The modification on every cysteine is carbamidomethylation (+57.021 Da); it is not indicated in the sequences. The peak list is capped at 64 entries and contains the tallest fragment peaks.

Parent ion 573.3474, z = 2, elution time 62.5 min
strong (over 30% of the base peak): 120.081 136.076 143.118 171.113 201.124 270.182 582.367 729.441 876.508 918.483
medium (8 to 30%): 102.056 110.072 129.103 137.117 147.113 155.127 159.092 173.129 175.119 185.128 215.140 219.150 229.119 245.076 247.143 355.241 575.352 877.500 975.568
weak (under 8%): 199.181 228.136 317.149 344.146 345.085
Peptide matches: {"VAVFFGGLSIK(+8.01)": "very high, 99%"}
Calculated mass: 1144.6736 Da
Explained intensity: 69%
Protein: Spliceosome RNA helicase DDX39B (DDX39B, Q13838)
Measured neutral mass: 1144.680 Da
Stretches of unproven order: V1-A2, G6-L8, S9-I10
Fragment ions: [(120.081, "imm. F"), (171.113, "b2"), (201.124, "internal-LS"), (143.118, "a2"), (729.441, "y7"), (876.508, "y8"), (582.367, "y6"), (270.182, "b3"), (219.150, "internal-VF-CO"), (137.117, "y1-H2O"), (155.127, "y1"), (173.129, "internal-LS-CO"), (355.241, "y3"), (247.143, "internal-VF"), (975.568, "y9"), (228.136, "internal-GGL")]

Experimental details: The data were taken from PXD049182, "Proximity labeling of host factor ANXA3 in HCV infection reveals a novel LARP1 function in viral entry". Recorded for this sample: organism: Homo sapiens; hepatitis C virus; strain: Huh7.5; material: cell lysate streptavidin pull-down; extract: biotinylated proteins, streptavidin enrichment, in-gel trypsin digest. Protease used: trypsin. How were the spectra acquired? On Q Exactive, using HCD.